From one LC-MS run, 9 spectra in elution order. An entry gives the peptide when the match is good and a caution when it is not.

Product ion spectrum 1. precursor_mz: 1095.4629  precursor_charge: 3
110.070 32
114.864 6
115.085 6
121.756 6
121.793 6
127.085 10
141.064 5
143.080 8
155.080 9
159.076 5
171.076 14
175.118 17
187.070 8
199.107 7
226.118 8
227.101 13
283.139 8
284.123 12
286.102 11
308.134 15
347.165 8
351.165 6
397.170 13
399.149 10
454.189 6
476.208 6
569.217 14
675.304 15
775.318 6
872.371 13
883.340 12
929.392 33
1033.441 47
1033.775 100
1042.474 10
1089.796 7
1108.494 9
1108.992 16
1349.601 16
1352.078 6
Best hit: GEP[Oxidation]GPEGDQGEP[Oxidation]GDEGPQGLP[Oxidation]GHIGPP[Oxidation]GEEGDR
Confidence: 25%
Other candidates: GEPGP[Oxidation]EGDQGEP[Oxidation]GDEGPQGLP[Oxidation]GHIGPP[Oxidation]GEEGDR (5%)
Explained peaks (first sequence): y1 at 175.118; y3 at 347.165; y4 at 476.208; y7 at 775.318; y8 at 872.371; y9 at 929.392; y10 at 1042.474; y13 at 1349.601; y13^2+ at 675.304; y22^2+ at 1108.494; y31^3+ at 1033.441; b2 at 187.070; b5 at 454.189; b9 at 883.340; a2 at 159.076; GPQ internal at 283.139; GPE internal at 284.123; P[Oxidation]GD internal at 286.102; P[Oxidation]GH internal at 308.134; EP[Oxidation]GP internal at 397.170; PEGD internal at 399.149; P[Oxidation]GPEGD internal at 569.217; H immonium at 110.070; y31^3+ isotope at 1033.775; y22^2+ isotope at 1108.992

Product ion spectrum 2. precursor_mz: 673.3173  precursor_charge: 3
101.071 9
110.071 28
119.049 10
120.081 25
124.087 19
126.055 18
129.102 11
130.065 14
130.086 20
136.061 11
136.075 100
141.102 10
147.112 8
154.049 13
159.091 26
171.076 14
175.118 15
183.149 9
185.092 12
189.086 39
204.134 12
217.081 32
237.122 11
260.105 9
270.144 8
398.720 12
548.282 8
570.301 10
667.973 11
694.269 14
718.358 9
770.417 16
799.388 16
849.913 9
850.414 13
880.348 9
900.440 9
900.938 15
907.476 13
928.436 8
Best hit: SETTYNDGQLHSIFFTR picked at isotope +2
Confidence: 45%
Other candidates: SETTYN[Deamidated]DGQLHSIFFTR picked at isotope +1 (30%); SETTYNDGQ[Deamidated]LHSIFFTR picked at isotope +1 (10%)
Explained peaks (first sequence): y1 at 175.118; y4 at 570.301; y6 at 770.417; y7 at 907.476; y13^2+ at 799.388; y14^2+ at 849.913; y15^2+ at 900.440; b2 at 217.081; a2 at 189.086; Q immonium at 101.071; H immonium at 110.071; F immonium at 120.081; Y immonium at 136.075; y14^2+ isotope at 850.414; y15^2+ isotope at 900.938

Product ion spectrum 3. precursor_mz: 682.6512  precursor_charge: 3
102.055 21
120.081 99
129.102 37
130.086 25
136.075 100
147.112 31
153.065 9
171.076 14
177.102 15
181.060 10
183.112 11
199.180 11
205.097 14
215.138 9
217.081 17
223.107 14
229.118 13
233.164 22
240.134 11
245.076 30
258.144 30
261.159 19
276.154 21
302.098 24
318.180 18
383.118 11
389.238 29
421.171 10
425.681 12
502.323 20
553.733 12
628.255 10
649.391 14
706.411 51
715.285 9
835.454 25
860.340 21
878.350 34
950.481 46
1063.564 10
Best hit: [Carbamidomethyl]-LGGSMDDSYLDEGFLLEK
Confidence: 45%
Other candidates: LGGSM[Carbamidomethyl]DDSYLDEGFLLEK (5%); LGGSMDD[Carbamidomethyl]SYLDEGFLLEK (5%); LGGSMD[Carbamidomethyl]DSYLDEGFLLEK (5%)
Explained peaks (first sequence): y1 at 147.112; y2 at 276.154; y3 at 389.238; y4 at 502.323; y5 at 649.391; y6 at 706.411; y7 at 835.454; y8 at 950.481; y9 at 1063.564; y1-H2O at 129.102; y1-NH3 at 130.086; y2-H2O at 258.144; GF-CO internal at 177.102; GF internal at 205.097; DE-CO internal at 217.081; LD internal at 229.118; FL-CO internal at 233.164; DE internal at 245.076; FL internal at 261.159; DEG internal at 302.098; GFL internal at 318.180; E immonium at 102.055; F immonium at 120.081; Y immonium at 136.075

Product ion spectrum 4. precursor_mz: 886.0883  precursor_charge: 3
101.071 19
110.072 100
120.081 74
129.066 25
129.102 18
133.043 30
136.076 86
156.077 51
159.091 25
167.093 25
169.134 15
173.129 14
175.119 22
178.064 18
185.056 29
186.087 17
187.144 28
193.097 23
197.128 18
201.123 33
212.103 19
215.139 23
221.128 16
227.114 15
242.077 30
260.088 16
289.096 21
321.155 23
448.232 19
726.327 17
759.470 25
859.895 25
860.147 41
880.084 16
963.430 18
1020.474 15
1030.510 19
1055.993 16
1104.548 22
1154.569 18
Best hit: GAGYTFGQDISETFNHGN[Deamidated]GLTLISR
Confidence: 30%
Other candidates: GAGYTFGQDISETFN[Deamidated]HGNGLTLISR (5%)
Explained peaks (first sequence): y1 at 175.119; y7 at 759.470; y19^2+ at 1030.510; y21^2+ at 1154.569; b2 at 129.066; b3 at 186.087; a2 at 101.071; p-H2O^3+ at 880.084; H immonium at 110.072; F immonium at 120.081; Y immonium at 136.076

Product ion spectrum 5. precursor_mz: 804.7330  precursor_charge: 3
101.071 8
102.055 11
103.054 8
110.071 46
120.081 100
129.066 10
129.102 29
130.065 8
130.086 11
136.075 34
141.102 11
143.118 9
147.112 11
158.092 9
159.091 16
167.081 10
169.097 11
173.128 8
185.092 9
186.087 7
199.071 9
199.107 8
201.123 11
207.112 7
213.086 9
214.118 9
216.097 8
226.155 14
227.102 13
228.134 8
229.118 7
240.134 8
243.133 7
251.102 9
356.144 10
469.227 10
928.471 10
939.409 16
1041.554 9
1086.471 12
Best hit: FSPKPEELLVNAFNTTSEEMK picked at isotope +1
Confidence: 90%
Other candidates: n/a
PTMs: none
Backbone bonds with an ion: 5 of 20
Explained peaks: y1 at 147.112; y8 at 939.409; y9 at 1086.471; b8 at 928.471; b9 at 1041.554; y1-H2O at 129.102; y1-NH3 at 130.086; a2 at 207.112; PEE internal at 356.144; PEEL internal at 469.227; E immonium at 102.055; F immonium at 120.081

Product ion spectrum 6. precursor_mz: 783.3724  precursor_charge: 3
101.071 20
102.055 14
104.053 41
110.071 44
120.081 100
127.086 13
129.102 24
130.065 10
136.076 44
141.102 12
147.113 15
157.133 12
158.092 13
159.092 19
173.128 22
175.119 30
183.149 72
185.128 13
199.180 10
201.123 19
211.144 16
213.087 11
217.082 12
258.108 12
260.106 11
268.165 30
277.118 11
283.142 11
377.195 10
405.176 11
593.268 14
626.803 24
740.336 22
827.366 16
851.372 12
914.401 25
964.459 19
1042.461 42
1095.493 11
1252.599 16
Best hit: LAMQEFMIMPIGASSFSEAMR picked at isotope +1
Confidence: 99%
Other candidates: n/a
PTMs: none
Backbone bonds with an ion: 11 of 20
Explained peaks: y1 at 175.119; y3 at 377.195; y5 at 593.268; y6 at 740.336; y7 at 827.366; y8 at 914.401; y10 at 1042.461; y12 at 1252.599; y12^2+ at 626.803; b2 at 185.128; b7 at 851.372; b8 at 964.459; b9 at 1095.493; y1-NH3 at 158.092; a2 at 157.133; PI-CO internal at 183.149; PI internal at 211.144; SE internal at 217.082; QE internal at 258.108; MQ internal at 260.106; PIG internal at 268.165; EF internal at 277.118; QEF internal at 405.176; Q immonium at 101.071; E immonium at 102.055; M immonium at 104.053; F immonium at 120.081

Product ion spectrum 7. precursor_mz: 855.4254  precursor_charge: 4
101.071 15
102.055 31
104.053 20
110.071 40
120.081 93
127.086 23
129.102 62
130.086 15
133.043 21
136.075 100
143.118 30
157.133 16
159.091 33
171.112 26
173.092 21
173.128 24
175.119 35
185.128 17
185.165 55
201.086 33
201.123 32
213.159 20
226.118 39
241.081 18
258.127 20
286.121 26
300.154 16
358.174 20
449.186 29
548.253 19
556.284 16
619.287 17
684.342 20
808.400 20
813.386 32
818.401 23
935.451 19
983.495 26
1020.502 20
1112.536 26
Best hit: IVYGGGAAEISC[Carbamidomethyl]SLAVAEEADKIEGIEQYAFR picked at isotope +2
Confidence: 90%
Other candidates: n/a
PTMs: carbamidomethylation on C12
Backbone bonds with an ion: 8 of 31
Explained peaks: y1 at 175.119; y4 at 556.284; y5 at 684.342; y6 at 813.386; y8 at 983.495; y9 at 1112.536; b2 at 213.159; b9 at 818.401; y9-NH3^2+ at 548.253; a2 at 185.165; VAE internal at 300.154; Q immonium at 101.071; E immonium at 102.055; F immonium at 120.081; C(cam) immonium at 133.043; Y immonium at 136.075

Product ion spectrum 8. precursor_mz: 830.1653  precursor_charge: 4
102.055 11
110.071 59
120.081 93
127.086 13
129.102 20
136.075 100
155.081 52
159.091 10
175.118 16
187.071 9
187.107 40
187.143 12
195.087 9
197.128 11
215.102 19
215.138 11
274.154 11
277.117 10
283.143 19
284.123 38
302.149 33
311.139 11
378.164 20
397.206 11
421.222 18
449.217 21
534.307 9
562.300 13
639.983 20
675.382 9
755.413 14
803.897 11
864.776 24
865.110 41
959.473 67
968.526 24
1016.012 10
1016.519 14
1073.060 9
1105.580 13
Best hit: DVYFEAPGFFILPGEIESAEHGGVSLVSGHR picked at isotope +1
Confidence: 90%
Other candidates: n/a
PTMs: none
Backbone bonds with an ion: 9 of 30
Explained peaks: y1 at 175.118; y7 at 755.413; y10 at 968.526; y11 at 1105.580; y19^2+ at 959.473; y19^3+ at 639.983; y20^2+ at 1016.012; y25^3+ at 864.776; b2 at 215.102; b3 at 378.164; a2 at 187.107; PG-CO internal at 127.086; PG internal at 155.081; GE internal at 187.071; HG internal at 195.087; FE internal at 277.117; YF-CO internal at 283.143; PGE internal at 284.123; PGF internal at 302.149; YF internal at 311.139; LPGE internal at 397.206; PGFF internal at 449.217; PGFFI internal at 562.300; PGFFIL internal at 675.382; E immonium at 102.055; H immonium at 110.071; F immonium at 120.081; Y immonium at 136.075; y25^3+ isotope at 865.110; y20^2+ isotope at 1016.519

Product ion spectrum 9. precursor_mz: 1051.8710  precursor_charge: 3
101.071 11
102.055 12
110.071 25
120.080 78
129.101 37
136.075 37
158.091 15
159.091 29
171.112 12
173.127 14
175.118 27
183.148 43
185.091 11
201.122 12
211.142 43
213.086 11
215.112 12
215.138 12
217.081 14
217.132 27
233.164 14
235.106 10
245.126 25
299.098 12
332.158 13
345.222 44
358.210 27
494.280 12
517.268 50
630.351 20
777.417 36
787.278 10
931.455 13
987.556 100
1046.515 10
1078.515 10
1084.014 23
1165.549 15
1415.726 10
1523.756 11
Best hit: KIN[Deamidated]GTDGELFSPFLSESNNLPIFIGDLGR picked at isotope +2
Confidence: 40%
Other candidates: KINGTDGELFSPFLSESN[Deamidated]NLPIFIGDLGR picked at isotope +2 (10%); KINGTDGELFSPFLSESNN[Deamidated]LPIFIGDLGR picked at isotope +2 (10%)
Explained peaks (first sequence): y1 at 175.118; y3 at 345.222; y5 at 517.268; y6 at 630.351; y7 at 777.417; y9 at 987.556; y9^2+ at 494.280; y1-NH3 at 158.091; y2-NH3 at 215.112; IG internal at 171.112; LS-CO internal at 173.127; LP-CO internal at 183.148; SP internal at 185.091; LS internal at 201.122; LP internal at 211.142; TD internal at 217.081; PF-CO internal at 217.132; FS internal at 235.106; PF internal at 245.126; FSP internal at 332.158; PFL internal at 358.210; E immonium at 102.055; F immonium at 120.080

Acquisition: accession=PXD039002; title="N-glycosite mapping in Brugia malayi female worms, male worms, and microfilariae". Organism(s): Brugia malayi. Protein digestion was performed with trypsin. Mass spectrometer Q Exactive, fragmentation HCD.